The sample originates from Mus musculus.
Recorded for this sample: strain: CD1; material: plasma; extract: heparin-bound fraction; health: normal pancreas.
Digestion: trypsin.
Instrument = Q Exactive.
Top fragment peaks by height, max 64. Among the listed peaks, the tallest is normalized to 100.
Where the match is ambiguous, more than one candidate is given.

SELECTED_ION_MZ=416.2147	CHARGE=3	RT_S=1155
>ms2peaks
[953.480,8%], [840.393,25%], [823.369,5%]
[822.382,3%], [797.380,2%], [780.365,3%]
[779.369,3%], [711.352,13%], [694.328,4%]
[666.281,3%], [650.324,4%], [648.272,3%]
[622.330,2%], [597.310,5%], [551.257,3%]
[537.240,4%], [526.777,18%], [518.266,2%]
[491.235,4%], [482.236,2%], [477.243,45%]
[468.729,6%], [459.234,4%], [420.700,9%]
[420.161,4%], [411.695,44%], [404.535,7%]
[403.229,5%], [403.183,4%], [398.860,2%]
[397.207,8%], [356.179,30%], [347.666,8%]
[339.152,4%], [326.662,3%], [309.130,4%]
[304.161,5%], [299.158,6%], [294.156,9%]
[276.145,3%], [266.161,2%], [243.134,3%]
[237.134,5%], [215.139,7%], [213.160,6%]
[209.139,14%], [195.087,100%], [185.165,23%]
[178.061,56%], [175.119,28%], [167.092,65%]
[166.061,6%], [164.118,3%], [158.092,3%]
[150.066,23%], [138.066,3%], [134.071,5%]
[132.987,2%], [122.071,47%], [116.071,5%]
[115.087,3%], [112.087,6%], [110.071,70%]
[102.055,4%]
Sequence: GHVLENH(+57.02)VER, probability 90%
PTMs: carbamidomethylation on H7 | Molecular formula: C52H83N19O17 | Theoretical neutral mass: 1245.6214 Da | Mass error: +0.7 ppm | Share of listed intensity explained: 75% | Source protein: Inter-alpha-trypsin inhibitor heavy chain H1 (Itih1, Q61702) | Location: 552-561 | Measured neutral mass: 1245.622 Da
Marked peaks:
| m/z | ion |
|---|---|
| 102.06 | Imm-E |
| 110.07 | Imm-H |
| 112.09 | Imm-R-NH3 |
| 158.09 | y1-NH3 |
| 167.09 | a2 |
| 175.12 | y1 |
| 185.17 | internal VL-CO |
| 195.09 | b2 |
| 209.14 | internal HV-CO |
| 213.16 | internal VL |
| 215.14 | internal LE-CO |
| 237.13 | internal HV |
| 243.13 | internal LE |
| 266.16 | a3 |
| 276.15 | b3-H2O |
| 294.16 | b3 |
| 299.16 | y4 2+ |
| 304.16 | y2 |
| 309.13 | internal NH(+57.02) |
| 347.67 | y5-NH3 2+ |
| 356.18 | y5 2+ |
| 397.21 | y9 3+ |
| 403.23 | y3 |
| 411.70 | y6-H2O 2+ |
| 420.70 | y6 2+ |
| 468.73 | y7-NH3 2+ |
| 477.24 | y7 2+ |
| 518.27 | b5-H2O |
| 526.78 | y8 2+ |
| 537.24 | internal ENH(+57.02)V |
| 551.26 | internal LENH(+57.02) |
| 597.31 | y4 |
| 622.33 | a6 |
| 650.32 | b6 |
| 694.33 | y5-NH3 |
| 711.35 | y5 |
| 822.38 | y6-H2O |
| 823.37 | y6-NH3 |
| 840.39 | y6 |
| 953.48 | y7 |